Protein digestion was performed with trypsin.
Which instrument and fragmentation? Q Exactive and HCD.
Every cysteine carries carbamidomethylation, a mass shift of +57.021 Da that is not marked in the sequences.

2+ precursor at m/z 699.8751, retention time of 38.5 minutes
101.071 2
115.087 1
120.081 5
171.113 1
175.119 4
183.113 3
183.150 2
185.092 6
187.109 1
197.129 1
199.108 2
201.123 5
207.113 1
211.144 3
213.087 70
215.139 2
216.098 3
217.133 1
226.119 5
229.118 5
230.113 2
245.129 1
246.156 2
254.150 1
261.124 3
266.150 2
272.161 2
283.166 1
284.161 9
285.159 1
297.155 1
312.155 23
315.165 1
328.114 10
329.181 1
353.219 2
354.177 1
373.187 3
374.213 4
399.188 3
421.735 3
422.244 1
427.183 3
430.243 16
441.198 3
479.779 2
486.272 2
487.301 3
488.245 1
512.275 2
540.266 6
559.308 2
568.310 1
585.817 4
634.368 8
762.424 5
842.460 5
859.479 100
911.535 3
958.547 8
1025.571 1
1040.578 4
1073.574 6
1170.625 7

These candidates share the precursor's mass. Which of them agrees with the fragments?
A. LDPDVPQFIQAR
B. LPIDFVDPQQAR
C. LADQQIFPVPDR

The answer is A.

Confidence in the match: 99%
Fragment ions:
175.119: y(1)
246.156: y(2)
374.213: y(3)
487.301: y(4)
634.368: y(5)
762.424: y(6)
859.479: y(7)
430.243: y(7)++
958.547: y(8)
479.779: y(8)++
1073.574: y(9)
1170.625: y(10)
585.817: y(10)++
229.118: b(2)
441.198: b(4)
540.266: b(5)
842.460: y(7)-NH3
201.123: a(2)
512.275: a(5)
185.092: internal DP-CO
197.129: internal VP
213.087: internal DP
226.119: internal PQ
312.155: internal PDV
328.114: internal DPD
373.187: internal PQF
427.183: internal DPDV
486.272: internal PQFI
101.071: Imm-Q
120.081: Imm-F